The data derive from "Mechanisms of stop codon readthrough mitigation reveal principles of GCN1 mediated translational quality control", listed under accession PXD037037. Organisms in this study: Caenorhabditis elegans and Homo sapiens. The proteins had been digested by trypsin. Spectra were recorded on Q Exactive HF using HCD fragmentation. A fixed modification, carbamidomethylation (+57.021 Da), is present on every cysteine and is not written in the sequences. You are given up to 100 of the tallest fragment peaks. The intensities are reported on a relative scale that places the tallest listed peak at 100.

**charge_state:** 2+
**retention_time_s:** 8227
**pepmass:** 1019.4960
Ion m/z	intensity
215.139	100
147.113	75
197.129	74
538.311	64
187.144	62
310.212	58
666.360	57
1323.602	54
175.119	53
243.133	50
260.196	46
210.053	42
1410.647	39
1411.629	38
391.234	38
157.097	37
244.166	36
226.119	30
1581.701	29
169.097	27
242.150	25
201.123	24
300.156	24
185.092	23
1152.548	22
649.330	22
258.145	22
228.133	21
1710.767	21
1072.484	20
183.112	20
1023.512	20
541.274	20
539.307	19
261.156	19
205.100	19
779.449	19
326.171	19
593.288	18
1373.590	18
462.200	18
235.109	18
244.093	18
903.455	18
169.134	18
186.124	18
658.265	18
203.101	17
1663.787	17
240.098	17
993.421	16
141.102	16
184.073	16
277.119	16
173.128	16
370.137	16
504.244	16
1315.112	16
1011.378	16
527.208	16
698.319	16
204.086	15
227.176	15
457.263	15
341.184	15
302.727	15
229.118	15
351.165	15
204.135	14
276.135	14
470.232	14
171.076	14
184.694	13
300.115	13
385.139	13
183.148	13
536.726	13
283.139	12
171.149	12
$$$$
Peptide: LTLEGNSGNEEDIQFMIK 99%
Modifications: none
Calculated monoisotopic mass: 2036.9725 Da
Precursor error: +2.4 ppm
Explained intensity: 50%
Measured neutral mass: 2036.977 Da
Residues whose order the peaks leave open: L1-T2, G5-N6, G8-N9, E11-D12
Assignments: 215.139: b2; 147.113: y1; 197.129: b2-H2O; 538.311: y4; 187.144: a2; 310.212: b3-H2O; 666.360: y5; 1323.602: y11; 243.133: LE internal; 260.196: y2; 1410.647: y12; 391.234: y3; 1581.701: y14; 242.150: IQ internal; 201.123: DI-CO internal; 300.156: LEG internal; 1152.548: y9; 649.330: y5-NH3; 1710.767: y15; 1023.512: y8; 779.449: y6; 244.093: NE internal; 504.244: DIQF internal; 698.319: b7-NH3; 457.263: b4; 229.118: DI internal; 276.135: QF internal